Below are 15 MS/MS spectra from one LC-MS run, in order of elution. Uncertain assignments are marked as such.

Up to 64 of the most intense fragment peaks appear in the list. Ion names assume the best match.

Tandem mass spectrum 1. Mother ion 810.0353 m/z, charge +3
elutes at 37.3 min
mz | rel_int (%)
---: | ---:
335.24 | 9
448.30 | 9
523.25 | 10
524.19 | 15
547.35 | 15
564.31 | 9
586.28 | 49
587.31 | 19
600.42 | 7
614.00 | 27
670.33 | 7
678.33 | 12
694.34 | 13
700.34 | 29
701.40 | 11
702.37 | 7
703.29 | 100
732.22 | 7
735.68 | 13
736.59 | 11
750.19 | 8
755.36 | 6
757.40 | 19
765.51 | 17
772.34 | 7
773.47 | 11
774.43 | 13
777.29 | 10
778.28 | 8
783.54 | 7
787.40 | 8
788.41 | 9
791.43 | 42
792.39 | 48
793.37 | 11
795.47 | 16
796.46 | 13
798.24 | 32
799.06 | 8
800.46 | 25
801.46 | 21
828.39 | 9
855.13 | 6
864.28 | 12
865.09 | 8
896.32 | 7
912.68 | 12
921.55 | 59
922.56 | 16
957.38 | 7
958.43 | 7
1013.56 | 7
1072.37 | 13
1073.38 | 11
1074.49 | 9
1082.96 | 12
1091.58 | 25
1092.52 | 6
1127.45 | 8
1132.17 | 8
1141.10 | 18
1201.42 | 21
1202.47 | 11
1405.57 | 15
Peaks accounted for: 700.34 y6, 828.39 y7 +Q, 957.38 y8 +E, 1072.37 y9 +D, 1201.42 y10 +E, 772.34 y13++ +ENV, 1013.56 b9, 1127.45 b10 +N, 564.31 b10++, 614.00 b11++ +V, 678.33 b12++ +E, 735.68 b13++ +D, 800.46 b14++ +E, 1091.58 b19++, 1141.10 b20++ +V, 791.43 b14-H2O++, 1132.17 b20-H2O++, 586.28 y5 or b5, 921.55 y16++ or b16++, 701.40 y6 13C, 1073.38 y9 13C, 1202.47 y10 13C
Call: VDEKNPSNENVEDEQNPNEVK as its M+1 isotope
Match confidence: firm, 99%
Modifications: none

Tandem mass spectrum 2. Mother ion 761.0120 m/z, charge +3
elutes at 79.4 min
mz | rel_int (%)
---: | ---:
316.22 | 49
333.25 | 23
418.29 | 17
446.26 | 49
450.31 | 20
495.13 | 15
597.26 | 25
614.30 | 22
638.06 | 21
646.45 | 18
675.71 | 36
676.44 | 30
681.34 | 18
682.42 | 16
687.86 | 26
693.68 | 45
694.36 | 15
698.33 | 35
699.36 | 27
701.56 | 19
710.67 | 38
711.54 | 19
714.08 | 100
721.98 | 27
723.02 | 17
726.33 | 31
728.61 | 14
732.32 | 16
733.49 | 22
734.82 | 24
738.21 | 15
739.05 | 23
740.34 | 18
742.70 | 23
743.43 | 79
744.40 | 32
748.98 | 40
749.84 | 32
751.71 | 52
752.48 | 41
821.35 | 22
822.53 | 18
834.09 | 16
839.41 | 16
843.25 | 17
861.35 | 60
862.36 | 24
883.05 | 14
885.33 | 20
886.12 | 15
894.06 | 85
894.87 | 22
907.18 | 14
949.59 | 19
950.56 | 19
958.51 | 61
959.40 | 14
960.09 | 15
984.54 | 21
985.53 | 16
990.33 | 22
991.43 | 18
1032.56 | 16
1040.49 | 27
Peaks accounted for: 450.31 y4, 597.26 y5 +F, 698.33 y6 +T, 861.35 y7 +Y, 990.33 y8 +E, 721.98 y12++, 894.06 y15++ +N[+0.9840]KT, 958.51 y16++ +E, 693.68 y17+++ +Y, 495.13 b4, 738.21 b6 +N[+0.9840]K, 839.41 b7 +T, 646.45 b11++, 710.67 b12++ +E, 960.09 b16++, 681.34 y6-NH3, 821.35 b7-H2O, 862.36 y7 13C
Call: SDYEN[+0.9840]KTPLNQEYTFSSTR
Match confidence: good, 95%
Modifications: deamidation on N5

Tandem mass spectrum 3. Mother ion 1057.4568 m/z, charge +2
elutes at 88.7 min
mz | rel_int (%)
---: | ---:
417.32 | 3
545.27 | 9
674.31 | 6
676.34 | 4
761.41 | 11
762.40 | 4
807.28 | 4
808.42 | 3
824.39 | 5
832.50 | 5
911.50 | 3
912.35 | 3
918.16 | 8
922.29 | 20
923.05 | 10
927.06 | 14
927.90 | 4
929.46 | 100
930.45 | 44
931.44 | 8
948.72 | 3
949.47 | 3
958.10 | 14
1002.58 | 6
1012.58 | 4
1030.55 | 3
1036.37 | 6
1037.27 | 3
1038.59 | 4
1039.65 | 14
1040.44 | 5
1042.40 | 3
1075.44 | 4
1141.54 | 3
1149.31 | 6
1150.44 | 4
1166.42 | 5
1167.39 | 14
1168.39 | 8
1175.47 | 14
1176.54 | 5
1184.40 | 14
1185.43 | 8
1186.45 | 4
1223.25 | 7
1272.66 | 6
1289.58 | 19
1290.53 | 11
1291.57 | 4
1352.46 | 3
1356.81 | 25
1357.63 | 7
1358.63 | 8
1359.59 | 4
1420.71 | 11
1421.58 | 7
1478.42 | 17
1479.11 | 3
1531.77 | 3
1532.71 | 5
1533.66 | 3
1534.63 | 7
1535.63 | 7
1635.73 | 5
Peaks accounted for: 417.32 y3 +IER, 545.27 y4 +Q, 674.31 y5 +E, 761.41 y6 +S, 832.50 y7 +A, 929.46 y8 +P, 1175.47 y10 +DM, 1289.58 y11 +N, 1420.71 y12 +M, 1534.63 y13 +N, 1635.73 y14 +T, 927.06 y16++ +GC[+57.0215], 824.39 b7, 1184.40 b10 +NDM, 1352.46 b12 +PA, 911.50 y8-H2O, 912.35 y8-NH3, 1042.40 y9-H2O, 676.34 b6-NH3, 807.28 b7-NH3, 1036.37 b9-NH3, 1166.42 b10-H2O, 1167.39 b10-NH3, 762.40 y6 13C, 930.45 y8 13C, 1037.27 b9-NH3 13C, 1168.39 b10-NH3 13C, 1176.54 y10 13C, 1185.43 b10 13C, 1290.53 y11 13C, 1535.63 y13 13C
Call: FLGC[+57.0215]TNMNDMPASEQIER as its M+1 isotope
Match confidence: fair, 75%
Other candidates: FLGC[+57.0215]TNMN[+0.9840]DMPASEQIER (speculative, 5%)
A deamidated peptide is hard to tell from a heavier isotope of the unmodified one.

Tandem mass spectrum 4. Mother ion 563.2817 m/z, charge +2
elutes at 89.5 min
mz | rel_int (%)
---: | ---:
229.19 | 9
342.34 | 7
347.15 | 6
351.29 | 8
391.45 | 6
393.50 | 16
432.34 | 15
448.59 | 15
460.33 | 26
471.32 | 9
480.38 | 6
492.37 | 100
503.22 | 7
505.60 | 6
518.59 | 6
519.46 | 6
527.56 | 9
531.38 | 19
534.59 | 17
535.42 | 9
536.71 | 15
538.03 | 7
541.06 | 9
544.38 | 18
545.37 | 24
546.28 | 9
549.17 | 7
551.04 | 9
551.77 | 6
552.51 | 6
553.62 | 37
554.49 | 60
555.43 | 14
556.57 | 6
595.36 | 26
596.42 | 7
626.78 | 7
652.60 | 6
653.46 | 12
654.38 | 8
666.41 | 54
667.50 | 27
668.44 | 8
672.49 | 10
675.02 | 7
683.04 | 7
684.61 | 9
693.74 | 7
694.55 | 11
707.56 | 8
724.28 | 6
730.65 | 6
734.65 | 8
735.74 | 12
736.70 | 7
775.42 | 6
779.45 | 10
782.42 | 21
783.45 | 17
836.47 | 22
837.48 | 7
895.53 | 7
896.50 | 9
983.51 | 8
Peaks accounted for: 351.29 y3 +GFK, 480.38 y4 +E, 595.36 y5 +N[+0.9840], 666.41 y6 +A, 779.45 y7 +L, 836.47 y8 +G, 983.51 y9 +F, 492.37 y9++, 347.15 b4, 460.33 b5 +L, 531.38 b6 +A, 775.42 b8 +N[+0.9840]E, 432.34 a5, 554.49 precursor-H2O++, 596.42 y5 13C, 667.50 y6 13C, 837.48 y8 13C
Call: AAFGLAN[+0.9840]EGFK
Match confidence: firm, 98%
Modifications: deamidation on N7

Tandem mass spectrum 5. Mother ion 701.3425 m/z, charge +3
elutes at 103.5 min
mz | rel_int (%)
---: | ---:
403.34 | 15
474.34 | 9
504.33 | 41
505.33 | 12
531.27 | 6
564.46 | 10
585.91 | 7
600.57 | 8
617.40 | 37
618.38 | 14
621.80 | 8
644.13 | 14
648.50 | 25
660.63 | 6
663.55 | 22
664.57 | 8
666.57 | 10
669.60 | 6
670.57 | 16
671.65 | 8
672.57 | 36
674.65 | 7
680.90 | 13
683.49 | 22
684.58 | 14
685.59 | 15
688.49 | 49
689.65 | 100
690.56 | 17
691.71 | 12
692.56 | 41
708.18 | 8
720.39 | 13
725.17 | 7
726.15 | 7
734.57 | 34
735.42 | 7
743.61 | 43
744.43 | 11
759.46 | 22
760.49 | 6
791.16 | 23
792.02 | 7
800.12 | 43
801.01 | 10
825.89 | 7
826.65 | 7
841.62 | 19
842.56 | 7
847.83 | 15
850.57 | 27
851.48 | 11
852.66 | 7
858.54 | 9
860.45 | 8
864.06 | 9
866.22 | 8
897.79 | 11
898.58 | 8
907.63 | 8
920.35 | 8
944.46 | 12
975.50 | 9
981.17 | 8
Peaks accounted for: 403.34 y3 +LDR, 504.33 y4 +T, 617.40 y5 +L, 688.49 y6 +A, 759.46 y7 +A, 860.45 y8 +T, 975.50 y9 +D, 564.46 b11++, 621.80 b12++ +D, 672.57 b13++ +T, 743.61 b15++ +AA, 800.12 b16++ +L, 850.57 b17++ +T, 734.57 b15-H2O++, 841.62 b17-H2O++, 505.33 y4 13C, 618.38 y5 13C, 760.49 y7 13C
Call: AADLFHQN[+0.9840]GTADTAALTLDR
Match confidence: good, 90%
Other candidates: AADLFHQ[+0.9840]NGTADTAALTLDR (speculative, 5%)
Positional isomers that this scan does not fully resolve.
Modifications: deamidation on N8

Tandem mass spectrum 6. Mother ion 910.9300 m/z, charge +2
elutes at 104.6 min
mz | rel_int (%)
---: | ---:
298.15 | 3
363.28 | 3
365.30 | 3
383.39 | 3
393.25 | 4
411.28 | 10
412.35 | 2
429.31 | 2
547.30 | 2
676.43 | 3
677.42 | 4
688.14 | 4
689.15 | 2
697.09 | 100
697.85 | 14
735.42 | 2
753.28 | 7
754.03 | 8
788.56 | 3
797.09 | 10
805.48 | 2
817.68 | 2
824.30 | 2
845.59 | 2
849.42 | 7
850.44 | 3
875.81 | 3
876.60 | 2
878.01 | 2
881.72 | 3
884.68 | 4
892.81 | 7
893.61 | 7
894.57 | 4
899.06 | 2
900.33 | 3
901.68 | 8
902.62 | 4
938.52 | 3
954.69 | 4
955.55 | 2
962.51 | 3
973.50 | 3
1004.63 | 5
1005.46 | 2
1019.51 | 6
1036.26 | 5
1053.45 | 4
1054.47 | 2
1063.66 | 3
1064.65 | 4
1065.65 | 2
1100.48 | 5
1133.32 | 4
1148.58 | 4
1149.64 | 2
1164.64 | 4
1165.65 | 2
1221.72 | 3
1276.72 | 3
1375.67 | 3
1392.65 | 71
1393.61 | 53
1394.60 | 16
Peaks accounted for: 363.28 y3 +SEK, 547.30 y5 +AL, 676.43 y6 +E, 938.52 y8 +N[+0.9840]F, 1053.45 y9 +D, 1392.65 y12 +PNQ, 697.09 y12++, 797.09 y14++ +SI, 429.31 b4, 805.48 y7-H2O, 1375.67 y12-NH3, 298.15 b3-H2O, 411.28 b4-H2O, 412.35 b4-H2O 13C, 1054.47 y9 13C, 1393.61 y12 13C
Call: EVSIPNQDN[+0.9840]FEALSEK
Match confidence: good, 85%
Modifications: deamidation on N9

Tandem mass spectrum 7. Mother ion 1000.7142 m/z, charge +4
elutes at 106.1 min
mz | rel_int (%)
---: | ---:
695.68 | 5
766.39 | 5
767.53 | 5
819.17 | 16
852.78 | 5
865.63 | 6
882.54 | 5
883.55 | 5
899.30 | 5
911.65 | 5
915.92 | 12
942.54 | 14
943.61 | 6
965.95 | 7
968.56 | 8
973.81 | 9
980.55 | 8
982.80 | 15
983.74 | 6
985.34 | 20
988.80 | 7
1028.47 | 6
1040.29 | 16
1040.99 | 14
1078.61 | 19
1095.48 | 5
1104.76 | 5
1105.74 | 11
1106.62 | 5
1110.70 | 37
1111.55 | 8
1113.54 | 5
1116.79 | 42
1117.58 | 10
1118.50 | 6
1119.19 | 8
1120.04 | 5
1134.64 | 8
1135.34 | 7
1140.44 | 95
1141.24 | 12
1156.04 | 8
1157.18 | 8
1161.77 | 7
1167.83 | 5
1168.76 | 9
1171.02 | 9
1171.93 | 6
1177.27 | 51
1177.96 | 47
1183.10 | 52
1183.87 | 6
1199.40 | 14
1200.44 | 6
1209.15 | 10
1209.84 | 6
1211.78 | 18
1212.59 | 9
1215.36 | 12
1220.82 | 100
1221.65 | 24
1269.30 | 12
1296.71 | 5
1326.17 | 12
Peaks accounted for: 942.54 y9, 1105.74 y10 +Y, 1220.82 y11 +D, 819.17 y15++, 1110.70 y20++, 1211.78 y22++ +SN[+0.9840], 1269.30 y23++ +D, 1116.79 y30+++, 1140.44 y31+++ +A, 882.54 b9, 943.61 y9 13C, 1106.62 y10 13C, 1221.65 y11 13C
Call: LGGILQANDGNC[+57.0215]HLDSN[+0.9840]GM[+15.9949]YTDSSNKDYPSLSQIAVK
Match confidence: tentative, 60%
Other candidates: LGGILQANDGNC[+57.0215]HLDSNGM[+15.9949]YTDSSN[+0.9840]KDYPSLSQIAVK (speculative, 5%)
Positional isomers that this scan does not fully resolve.

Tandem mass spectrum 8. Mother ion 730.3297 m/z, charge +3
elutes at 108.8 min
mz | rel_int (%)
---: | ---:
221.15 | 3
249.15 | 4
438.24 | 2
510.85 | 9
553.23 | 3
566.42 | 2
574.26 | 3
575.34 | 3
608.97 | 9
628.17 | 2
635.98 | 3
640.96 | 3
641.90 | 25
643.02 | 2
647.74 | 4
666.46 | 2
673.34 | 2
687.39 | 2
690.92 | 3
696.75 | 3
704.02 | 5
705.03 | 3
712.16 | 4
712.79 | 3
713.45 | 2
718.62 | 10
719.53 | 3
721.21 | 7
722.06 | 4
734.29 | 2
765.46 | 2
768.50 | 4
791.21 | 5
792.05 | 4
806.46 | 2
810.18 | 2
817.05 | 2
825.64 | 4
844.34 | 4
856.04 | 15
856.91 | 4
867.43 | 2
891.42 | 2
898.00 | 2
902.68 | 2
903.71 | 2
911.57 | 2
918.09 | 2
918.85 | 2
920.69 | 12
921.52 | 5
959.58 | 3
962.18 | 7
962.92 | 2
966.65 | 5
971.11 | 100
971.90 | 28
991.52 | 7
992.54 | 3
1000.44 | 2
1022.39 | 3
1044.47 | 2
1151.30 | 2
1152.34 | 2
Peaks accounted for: 438.24 y4, 553.23 y5 +N[+0.9840], 510.85 y9++, 640.96 y11++ +ME, 856.04 y14++ +EDW, 920.69 y15++ +E, 971.11 y16++ +T, 249.15 b2 +TF, 641.90 y16-H2O+++, 891.42 b7-H2O, 221.15 a2
Call: TFTEEDWMEPEKLN[+0.9840]AYGK
Match confidence: good, 95%
Modifications: deamidation on N14

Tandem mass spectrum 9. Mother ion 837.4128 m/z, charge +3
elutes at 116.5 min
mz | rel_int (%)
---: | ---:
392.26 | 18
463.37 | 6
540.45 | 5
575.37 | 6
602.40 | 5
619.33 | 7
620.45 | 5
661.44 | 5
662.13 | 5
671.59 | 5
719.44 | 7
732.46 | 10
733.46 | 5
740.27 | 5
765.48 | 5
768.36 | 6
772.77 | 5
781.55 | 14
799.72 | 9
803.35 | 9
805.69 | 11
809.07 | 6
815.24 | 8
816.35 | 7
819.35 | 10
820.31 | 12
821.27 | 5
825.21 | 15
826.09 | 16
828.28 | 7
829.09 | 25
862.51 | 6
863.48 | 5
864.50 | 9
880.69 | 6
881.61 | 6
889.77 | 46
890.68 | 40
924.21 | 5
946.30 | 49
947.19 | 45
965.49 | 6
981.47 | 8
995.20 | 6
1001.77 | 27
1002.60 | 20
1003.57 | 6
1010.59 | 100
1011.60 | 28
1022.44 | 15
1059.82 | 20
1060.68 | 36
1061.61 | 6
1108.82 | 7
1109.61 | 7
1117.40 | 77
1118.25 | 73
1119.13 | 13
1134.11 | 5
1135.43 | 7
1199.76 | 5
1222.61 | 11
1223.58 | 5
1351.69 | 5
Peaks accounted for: 661.44 y10++, 768.36 y12++ +VD, 825.21 y13++ +N, 889.77 y14++ +E, 946.30 y15++ +I, 1010.59 y16++ +Q, 1059.82 y17++ +V, 1117.40 y18++ +D, 799.72 y19+++ +Y, 392.26 b3 +LYD, 619.33 b5 +VQ, 732.46 b6 +I, 820.31 y6-H2O, 1001.77 y16-H2O++, 733.46 b6 13C, 821.27 y6-H2O 13C
Call: LYDVQIENVDLQLEN[+0.9840]NYRDR
Match confidence: speculative, 25%
Other candidates: LYDVQIENVDLQ[+0.9840]LENNYRDR (speculative, 25%); LYDVQIENVDLQLENN[+0.9840]YRDR (speculative, 25%)
Positional isomers that this scan does not fully resolve.

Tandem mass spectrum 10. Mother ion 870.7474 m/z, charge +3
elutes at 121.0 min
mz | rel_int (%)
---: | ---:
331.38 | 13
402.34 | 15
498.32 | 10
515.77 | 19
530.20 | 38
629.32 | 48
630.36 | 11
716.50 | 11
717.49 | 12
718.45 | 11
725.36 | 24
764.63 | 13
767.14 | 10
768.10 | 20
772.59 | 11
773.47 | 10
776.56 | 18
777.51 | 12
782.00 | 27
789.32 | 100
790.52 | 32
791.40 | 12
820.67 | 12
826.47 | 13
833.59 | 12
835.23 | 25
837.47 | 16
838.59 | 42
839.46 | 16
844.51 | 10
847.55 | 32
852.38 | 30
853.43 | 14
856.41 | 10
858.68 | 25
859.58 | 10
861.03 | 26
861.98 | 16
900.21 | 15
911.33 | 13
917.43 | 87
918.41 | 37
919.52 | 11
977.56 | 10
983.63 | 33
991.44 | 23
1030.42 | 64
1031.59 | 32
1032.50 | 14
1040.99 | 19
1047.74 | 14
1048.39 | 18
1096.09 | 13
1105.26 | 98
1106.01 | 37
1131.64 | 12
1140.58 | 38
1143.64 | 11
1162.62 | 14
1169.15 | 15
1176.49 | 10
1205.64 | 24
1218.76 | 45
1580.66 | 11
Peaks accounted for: nothing assigned
Call: none found

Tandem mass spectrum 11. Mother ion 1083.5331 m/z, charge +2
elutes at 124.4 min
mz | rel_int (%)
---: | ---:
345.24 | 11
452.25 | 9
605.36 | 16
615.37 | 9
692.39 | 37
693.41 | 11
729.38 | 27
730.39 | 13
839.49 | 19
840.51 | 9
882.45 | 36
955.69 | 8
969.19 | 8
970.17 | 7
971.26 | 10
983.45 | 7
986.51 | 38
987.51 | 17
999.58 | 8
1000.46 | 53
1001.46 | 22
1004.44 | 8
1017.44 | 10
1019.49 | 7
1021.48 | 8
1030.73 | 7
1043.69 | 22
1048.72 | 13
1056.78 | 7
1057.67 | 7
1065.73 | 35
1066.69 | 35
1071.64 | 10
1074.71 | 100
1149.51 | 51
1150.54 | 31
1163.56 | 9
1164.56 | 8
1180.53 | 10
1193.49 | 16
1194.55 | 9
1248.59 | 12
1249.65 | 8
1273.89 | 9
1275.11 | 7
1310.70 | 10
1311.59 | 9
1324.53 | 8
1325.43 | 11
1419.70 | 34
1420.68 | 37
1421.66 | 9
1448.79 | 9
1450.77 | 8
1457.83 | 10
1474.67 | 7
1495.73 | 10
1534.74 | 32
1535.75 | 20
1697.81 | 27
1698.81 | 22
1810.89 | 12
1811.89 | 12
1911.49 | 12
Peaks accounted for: 345.24 y3 +PTK, 605.36 y5 +PY, 692.39 y6 +S, 839.49 y7 +F, 986.51 y8 +F, 1149.51 y9 +Y, 1248.59 y10 +V, 1419.70 y12 +GN, 1534.74 y13 +N[+0.9840], 1697.81 y14 +Y, 1810.89 y15 +L, 955.69 y16++ +V, 1019.49 y17++ +Q, 1017.44 b9, 1180.53 b10 +Y, 1474.67 b12 +FF, 452.25 b4-NH3, 615.37 b5-NH3, 729.38 b6-H2O, 999.58 b9-H2O, 1000.46 b9-NH3, 1163.56 b10-NH3, 1310.70 b11-NH3, 1074.71 precursor-H2O++, 693.41 y6 13C, 840.51 y7 13C, 987.51 y8 13C, 1001.46 b9-NH3 13C, 1150.54 y9 13C, 1164.56 b10-NH3 13C, 1249.65 y10 13C, 1311.59 b11-NH3 13C, 1420.68 y12 13C, 1535.75 y13 13C, 1698.81 y14 13C, 1811.89 y15 13C
Call: QQVLYN[+0.9840]GNVYFFSPYPTK
Match confidence: good, 95%
Modifications: deamidation on N6

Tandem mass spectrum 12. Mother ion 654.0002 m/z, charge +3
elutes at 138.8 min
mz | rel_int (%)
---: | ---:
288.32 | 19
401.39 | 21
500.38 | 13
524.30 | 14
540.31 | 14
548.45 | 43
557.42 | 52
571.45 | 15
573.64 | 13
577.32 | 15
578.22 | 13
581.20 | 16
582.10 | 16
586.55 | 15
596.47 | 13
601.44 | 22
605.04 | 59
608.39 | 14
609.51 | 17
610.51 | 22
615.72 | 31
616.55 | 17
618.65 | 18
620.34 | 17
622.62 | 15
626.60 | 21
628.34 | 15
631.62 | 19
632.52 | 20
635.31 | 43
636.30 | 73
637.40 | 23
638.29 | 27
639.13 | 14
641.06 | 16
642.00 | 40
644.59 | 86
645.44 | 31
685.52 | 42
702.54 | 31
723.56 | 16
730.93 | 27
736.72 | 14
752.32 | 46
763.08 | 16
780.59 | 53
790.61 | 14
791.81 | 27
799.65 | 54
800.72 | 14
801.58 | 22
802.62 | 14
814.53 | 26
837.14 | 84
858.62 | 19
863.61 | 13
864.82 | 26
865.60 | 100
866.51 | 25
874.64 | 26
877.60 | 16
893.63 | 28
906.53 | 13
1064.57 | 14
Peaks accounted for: 288.32 y2 +IR, 401.39 y3 +L, 500.38 y4 +V, 557.42 y5 +G, 628.34 y6 +A, 685.52 y7 +G, 814.53 y8 +E, 548.45 y11++ +PAL, 605.04 y12++ +L, 799.65 y15++ +PQ[+0.9840]Y, 752.32 b6, 638.29 b11++, 702.54 b13++ +GA, 730.93 b14++ +G, 780.59 b15++ +V, 837.14 b16++ +L, 893.63 b17++ +I
Call: DSC[+57.0215]PQ[+0.9840]YLPALEGAGVLIR
Match confidence: good, 95%
Modifications: carbamidomethylation on C3 and deamidation on Q5

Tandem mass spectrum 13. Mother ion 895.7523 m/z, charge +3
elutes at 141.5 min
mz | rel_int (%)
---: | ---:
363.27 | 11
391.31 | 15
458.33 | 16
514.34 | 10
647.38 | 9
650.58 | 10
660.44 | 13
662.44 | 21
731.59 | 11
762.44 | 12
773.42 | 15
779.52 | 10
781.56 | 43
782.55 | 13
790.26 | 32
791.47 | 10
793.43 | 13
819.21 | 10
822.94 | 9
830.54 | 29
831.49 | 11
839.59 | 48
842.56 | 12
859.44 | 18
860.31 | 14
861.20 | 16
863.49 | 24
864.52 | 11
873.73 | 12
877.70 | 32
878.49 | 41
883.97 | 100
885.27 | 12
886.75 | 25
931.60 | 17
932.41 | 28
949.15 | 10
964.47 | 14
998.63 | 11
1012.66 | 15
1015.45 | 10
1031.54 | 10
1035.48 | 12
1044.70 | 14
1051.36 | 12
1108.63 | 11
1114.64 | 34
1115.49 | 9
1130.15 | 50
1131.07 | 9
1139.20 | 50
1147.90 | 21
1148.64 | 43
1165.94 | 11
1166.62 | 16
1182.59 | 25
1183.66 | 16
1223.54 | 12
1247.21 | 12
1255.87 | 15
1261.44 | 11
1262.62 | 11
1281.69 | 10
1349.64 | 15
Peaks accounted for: 647.38 y5, 762.44 y6 +D, 863.49 y7 +T, 964.47 y8 +T, 1051.36 y9 +S, 1108.63 y10 +G, 1223.54 y11 +N[+0.9840], 790.26 y14++ +LEI, 1147.90 y20++, 391.31 b4, 1349.64 b12, 1139.20 y20-H2O++, 1247.21 b23-H2O++, 864.52 y7 13C
Call: YAGVPVDFEELEIN[+0.9840]GSTTDEETLR
Match confidence: good, 90%
Modifications: deamidation on N14

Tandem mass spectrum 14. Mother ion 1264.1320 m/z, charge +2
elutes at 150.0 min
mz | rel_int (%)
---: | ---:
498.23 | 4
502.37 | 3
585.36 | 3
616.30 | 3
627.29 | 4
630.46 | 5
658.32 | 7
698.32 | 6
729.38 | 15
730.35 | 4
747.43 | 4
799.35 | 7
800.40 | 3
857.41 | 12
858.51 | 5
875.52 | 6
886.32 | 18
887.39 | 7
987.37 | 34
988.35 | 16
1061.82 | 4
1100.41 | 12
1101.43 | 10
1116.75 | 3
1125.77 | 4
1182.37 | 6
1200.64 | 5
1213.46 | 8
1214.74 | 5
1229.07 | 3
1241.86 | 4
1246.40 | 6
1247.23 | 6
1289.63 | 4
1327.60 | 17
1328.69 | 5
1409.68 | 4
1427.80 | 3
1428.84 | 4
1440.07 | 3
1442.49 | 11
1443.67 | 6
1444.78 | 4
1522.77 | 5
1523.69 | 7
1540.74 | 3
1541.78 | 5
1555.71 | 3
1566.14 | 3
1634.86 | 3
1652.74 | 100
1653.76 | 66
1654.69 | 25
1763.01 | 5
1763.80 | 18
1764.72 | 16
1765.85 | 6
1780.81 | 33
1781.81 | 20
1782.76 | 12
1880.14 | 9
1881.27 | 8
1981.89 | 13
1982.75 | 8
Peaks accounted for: nothing assigned
Call: unassigned

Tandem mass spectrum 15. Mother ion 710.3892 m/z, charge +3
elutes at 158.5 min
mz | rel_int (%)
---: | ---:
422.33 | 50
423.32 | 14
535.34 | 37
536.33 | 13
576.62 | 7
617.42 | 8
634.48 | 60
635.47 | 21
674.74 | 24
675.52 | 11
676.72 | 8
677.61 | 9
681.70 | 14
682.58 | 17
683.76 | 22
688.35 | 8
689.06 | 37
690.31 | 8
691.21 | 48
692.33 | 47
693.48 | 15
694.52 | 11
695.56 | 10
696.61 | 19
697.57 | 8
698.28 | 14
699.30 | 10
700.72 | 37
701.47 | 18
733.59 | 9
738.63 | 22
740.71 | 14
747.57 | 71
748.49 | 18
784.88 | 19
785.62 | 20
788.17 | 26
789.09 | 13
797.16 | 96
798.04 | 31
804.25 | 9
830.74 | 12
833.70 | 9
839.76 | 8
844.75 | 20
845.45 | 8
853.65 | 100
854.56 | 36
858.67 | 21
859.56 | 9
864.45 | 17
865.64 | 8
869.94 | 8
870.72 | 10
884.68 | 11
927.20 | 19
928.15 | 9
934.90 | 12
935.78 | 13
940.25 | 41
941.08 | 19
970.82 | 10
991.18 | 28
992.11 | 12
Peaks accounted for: 422.33 y3 +FQK, 535.34 y4 +L, 634.48 y5 +V, 747.57 y6 +L, 833.70 y14++, 698.28 b6, 691.21 b12++, 797.16 b14++ +LV, 853.65 b15++ +L, 927.20 b16++ +F, 991.18 b17++ +Q, 617.42 y5-NH3, 423.32 y3 13C, 536.33 y4 13C, 635.47 y5 13C, 748.49 y6 13C
Call: SVDC[+57.0215]HVVLLEDLLVLFQK as its M+2 isotope
Match confidence: firm, 98%
Modifications: carbamidomethylation on C4

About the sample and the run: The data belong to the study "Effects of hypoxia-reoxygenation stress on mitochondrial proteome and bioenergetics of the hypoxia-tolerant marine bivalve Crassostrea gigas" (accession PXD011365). Organism: Magallana gigas. Recorded for this sample: material: gill mitochondria; extract: phosphoprotein-enriched mitochondrial proteins. The peptides result from digestion with trypsin. Fragmented by CID. Fragment tolerance: 0.5 m/z.